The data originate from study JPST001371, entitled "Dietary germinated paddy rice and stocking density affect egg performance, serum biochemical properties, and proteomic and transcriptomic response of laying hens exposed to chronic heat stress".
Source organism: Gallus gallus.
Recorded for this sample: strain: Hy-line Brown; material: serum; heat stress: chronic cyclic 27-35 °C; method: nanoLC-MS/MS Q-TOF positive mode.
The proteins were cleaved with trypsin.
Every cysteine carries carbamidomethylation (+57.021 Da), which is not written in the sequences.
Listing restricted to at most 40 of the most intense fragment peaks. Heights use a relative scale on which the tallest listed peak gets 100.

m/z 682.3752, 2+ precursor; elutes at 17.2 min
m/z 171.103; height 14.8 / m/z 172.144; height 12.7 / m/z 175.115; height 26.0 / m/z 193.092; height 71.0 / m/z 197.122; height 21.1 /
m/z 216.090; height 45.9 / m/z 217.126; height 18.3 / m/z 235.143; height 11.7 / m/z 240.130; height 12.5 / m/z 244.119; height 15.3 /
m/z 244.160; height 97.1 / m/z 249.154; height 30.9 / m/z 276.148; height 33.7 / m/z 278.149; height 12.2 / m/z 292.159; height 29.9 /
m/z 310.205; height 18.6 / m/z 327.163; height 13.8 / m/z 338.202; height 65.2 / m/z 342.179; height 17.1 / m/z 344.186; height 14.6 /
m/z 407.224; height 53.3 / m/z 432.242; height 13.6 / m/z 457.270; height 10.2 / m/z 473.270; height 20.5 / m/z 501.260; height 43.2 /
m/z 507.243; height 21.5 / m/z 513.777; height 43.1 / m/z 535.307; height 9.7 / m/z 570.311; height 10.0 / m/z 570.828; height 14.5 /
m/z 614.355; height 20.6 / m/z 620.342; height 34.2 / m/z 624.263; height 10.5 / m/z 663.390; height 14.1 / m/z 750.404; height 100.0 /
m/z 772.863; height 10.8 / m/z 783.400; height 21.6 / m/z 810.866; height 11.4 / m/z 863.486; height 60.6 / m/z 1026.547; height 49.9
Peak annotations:
| m/z | ion |
|---|---|
| 244.160 | y2 +PK |
| 407.224 | y3 +Y |
| 535.307 | y4 +K |
| 663.390 | y5 +Q |
| 750.404 | y6 +S |
| 863.486 | y7 +L |
| 432.242 | y7^2 |
| 1026.547 | y8 +Y |
| 513.777 | y8^2 |
| 570.311 | y9^2 +I |
| 338.202 | b3 +[Gln->pyro-Glu]-QLI |
| 501.260 | b4 +Y |
| 614.355 | b5 +L |
| 197.122 | a2 |
| 310.205 | a3 |
| 473.270 | a4 |
| 292.159 | int(KY) |
| 344.186 | int(SQK) |
| 457.270 | int(LSQK) |
| 507.243 | int(SQKY) |
Candidates:
* [Gln->pyro-Glu]-QLIYLSQKYPK 99%
Elemental formula: C66H102N14O17 | Calculated mass: 1362.7547 Da | Error: -13.8 ppm | Share of listed intensity explained: 62% | Cleavages seen: 8 of 10 | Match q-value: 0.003 | Protein: Albumin (ALB, P19121) | Residues: 243-253 | Organism: Gallus gallus | Neutral mass: 1362.736 Da | Residues the ladder does not order: Q1-L2, P10-K11